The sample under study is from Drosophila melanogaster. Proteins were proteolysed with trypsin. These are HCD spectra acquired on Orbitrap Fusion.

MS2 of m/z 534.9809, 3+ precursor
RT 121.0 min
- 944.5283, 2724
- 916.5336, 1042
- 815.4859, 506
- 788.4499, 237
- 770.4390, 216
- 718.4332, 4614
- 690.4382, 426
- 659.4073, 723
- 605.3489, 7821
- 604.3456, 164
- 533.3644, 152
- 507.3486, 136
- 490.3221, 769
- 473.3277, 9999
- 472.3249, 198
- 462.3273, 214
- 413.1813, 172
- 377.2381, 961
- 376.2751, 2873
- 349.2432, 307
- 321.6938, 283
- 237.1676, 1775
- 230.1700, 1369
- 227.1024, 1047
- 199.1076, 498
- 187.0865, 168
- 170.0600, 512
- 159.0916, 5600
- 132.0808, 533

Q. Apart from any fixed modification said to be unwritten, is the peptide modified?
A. Yes. To report: a TMT 6/10/11-plex tag on the N-terminus and a TMT 6/10/11-plex tag on K9.

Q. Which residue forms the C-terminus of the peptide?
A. Lysine (K).

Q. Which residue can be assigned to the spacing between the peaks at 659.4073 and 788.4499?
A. Gap 129.0426: glutamate (E), residue mass 129.0426.

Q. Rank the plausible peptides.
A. (+229.16)-FIDLPEWPK(+229.16) (0.99)

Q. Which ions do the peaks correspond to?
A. 473.3277 y2; 605.3489 b3; 159.0916 imm. W; 718.4332 b4; 376.2751 y1; 944.5283 b6; 237.1676 y2++; 230.1700 intact tag; 227.1024 internal PE; 916.5336 a6; 377.2381 b1; 490.3221 b2; 659.4073 y3; 815.4859 b5; 199.1076 internal PE-CO; 690.4382 a4; 349.2432 a1; 321.6938 y3-NH3++; 788.4499 y4; 770.4390 y4-H2O; 462.3273 a2; 413.1813 internal PEW

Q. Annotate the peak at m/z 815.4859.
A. m/z 815.4859 is due to b5, that is, the first 5 residues (FIDLP), charge 1+.